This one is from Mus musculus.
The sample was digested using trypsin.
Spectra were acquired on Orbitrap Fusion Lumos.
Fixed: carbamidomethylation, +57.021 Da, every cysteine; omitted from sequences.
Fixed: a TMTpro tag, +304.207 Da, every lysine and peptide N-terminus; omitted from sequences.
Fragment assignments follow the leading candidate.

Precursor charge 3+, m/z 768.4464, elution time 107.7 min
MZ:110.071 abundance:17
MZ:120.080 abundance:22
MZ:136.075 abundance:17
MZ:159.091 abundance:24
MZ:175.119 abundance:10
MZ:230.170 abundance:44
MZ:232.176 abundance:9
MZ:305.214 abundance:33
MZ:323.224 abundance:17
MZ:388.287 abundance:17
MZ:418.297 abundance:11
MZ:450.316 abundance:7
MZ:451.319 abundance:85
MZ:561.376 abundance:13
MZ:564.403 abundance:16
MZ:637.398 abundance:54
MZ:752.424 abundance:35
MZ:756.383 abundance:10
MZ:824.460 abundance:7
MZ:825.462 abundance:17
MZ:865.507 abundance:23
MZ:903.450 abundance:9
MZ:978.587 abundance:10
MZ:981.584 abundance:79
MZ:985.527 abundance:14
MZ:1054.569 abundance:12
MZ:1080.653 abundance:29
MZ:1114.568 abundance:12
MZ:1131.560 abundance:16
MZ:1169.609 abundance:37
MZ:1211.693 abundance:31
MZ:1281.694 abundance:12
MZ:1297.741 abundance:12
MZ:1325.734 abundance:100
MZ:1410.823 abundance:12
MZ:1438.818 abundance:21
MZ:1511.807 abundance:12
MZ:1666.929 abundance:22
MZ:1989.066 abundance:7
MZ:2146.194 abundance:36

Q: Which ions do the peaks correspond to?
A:
  451.319 y1+
  637.398 y2+
  752.424 y3+
  865.507 y4+
  978.587 y5+
  981.584 b3+
  1080.653 b4+
  1211.693 b5+
  1325.734 b6+
  1438.818 b7+
  1666.929 b9+
  825.462 b9-NH3++
  1297.741 a6+
  1410.823 a7+
  159.091 imm(W)
  305.214 tag ion

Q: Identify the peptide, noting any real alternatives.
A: KEDVMNILDWK - almost certain

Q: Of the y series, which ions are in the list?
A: y1, y2, y3, y4 and y5.